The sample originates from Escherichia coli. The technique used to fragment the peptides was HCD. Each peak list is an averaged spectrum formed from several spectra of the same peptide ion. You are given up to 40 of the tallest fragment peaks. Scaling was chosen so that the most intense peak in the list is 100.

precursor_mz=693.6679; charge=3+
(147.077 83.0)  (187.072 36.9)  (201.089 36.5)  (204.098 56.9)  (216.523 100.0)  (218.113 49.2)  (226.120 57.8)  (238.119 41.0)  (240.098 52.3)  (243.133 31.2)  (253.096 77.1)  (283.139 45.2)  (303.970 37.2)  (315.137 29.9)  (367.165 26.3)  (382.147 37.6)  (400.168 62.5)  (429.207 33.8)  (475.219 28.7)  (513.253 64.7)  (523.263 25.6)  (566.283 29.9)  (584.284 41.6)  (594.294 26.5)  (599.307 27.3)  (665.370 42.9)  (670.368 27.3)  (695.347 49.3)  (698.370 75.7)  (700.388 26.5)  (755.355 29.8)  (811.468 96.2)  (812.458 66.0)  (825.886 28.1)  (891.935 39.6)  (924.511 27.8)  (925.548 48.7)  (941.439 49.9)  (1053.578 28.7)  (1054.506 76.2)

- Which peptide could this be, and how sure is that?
  1. HDFIANGGELKPQENPNAQ: 0.99

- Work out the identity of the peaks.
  {"147.077": "y1", "187.072": "internal GE", "201.089": "y2-NH3", "218.113": "y2", "226.120": "internal PQ", "243.133": "internal EL", "253.096": "b2", "283.139": "internal PNA", "315.137": "y3-NH3", "382.147": "b3-H2O", "400.168": "b3", "429.207": "y4", "513.253": "b4", "566.283": "b5-H2O", "584.284": "b5", "695.347": "b13-H2O++", "755.355": "b7", "825.886": "b15++", "941.439": "b9", "1054.506": "b10"}